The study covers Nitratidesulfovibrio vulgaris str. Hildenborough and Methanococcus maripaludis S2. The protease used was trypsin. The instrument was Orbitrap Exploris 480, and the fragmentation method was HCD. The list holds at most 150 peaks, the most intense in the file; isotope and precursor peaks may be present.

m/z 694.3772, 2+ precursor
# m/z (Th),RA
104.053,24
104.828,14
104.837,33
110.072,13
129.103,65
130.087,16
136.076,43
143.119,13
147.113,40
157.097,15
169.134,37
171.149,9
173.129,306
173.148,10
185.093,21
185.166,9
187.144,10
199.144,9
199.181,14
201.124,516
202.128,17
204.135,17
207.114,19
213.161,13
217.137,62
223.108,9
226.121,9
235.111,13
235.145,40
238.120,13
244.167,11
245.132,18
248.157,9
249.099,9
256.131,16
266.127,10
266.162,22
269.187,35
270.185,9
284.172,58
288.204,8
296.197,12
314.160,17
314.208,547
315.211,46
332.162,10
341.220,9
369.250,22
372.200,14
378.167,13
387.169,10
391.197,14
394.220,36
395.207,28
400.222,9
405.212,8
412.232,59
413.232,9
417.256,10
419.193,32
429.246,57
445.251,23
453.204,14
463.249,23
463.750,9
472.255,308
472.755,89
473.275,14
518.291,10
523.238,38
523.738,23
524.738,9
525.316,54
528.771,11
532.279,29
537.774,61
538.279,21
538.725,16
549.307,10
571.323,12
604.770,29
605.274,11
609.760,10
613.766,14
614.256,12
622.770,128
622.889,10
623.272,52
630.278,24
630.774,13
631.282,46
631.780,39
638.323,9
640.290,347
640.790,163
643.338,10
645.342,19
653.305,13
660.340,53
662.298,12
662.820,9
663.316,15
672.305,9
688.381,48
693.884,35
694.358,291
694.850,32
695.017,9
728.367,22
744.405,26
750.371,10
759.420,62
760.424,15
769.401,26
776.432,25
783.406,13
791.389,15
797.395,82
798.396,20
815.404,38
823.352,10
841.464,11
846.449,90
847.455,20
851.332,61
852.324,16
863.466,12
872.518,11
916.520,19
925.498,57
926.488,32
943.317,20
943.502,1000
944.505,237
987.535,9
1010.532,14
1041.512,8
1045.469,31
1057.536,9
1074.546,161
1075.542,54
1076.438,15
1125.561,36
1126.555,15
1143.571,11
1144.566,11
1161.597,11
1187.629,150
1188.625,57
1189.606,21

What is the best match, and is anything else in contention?
TVLMPSAYIQHK [high, 99%]

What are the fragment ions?
104.053 is immonium M | 110.072 is immonium H | 129.103 is y1-H2O+ | 130.087 is y1-NH3+ | 136.076 is immonium Y | 147.113 is y1+ | 157.097 is int PS-CO | 173.129 is a2+ | 185.093 is int PS | 185.166 is int VL-CO | 201.124 is b2+ | 202.128 is b2+ 13C | 213.161 is int VL | 217.137 is int LM-CO | 238.120 is int PSA-H2O | 245.132 is int LM | 256.131 is int PSA | 266.127 is int QH | 266.162 is y2-H2O+ | 284.172 is y2+ | 296.197 is b3-H2O+ | 314.208 is b3+ | 315.211 is b3+ 13C | 387.169 is int MPSA | 394.220 is y3-H2O+ | 395.207 is y3-NH3+ | 405.212 is int YIQ | 412.232 is y3+ | 413.232 is y3+ 13C | 417.256 is a4+ | 419.193 is int PSAY | 445.251 is b4+ | 463.249 is y8-H2O++ | 463.750 is y8-H2O++ 13C | 472.255 is y8++ | 472.755 is y8++ 13C | 525.316 is y4+ | 528.771 is y9-H2O++ | 532.279 is int PSAYI | 537.774 is y9++ | 538.279 is y9++ 13C | 660.340 is int PSAYIQ | 688.381 is y5+ | 759.420 is y6+ | 760.424 is y6+ 13C | 846.449 is y7+ | 847.455 is y7+ 13C | 925.498 is y8-H2O+ | 943.502 is y8+ | 944.505 is y8+ 13C | 1074.546 is y9+ | 1075.542 is y9+ 13C | 1187.629 is y10+ | 1188.625 is y10+ 13C

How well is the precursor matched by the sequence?
Theoretical m/z = 694.3738, thus error = +5.0 ppm.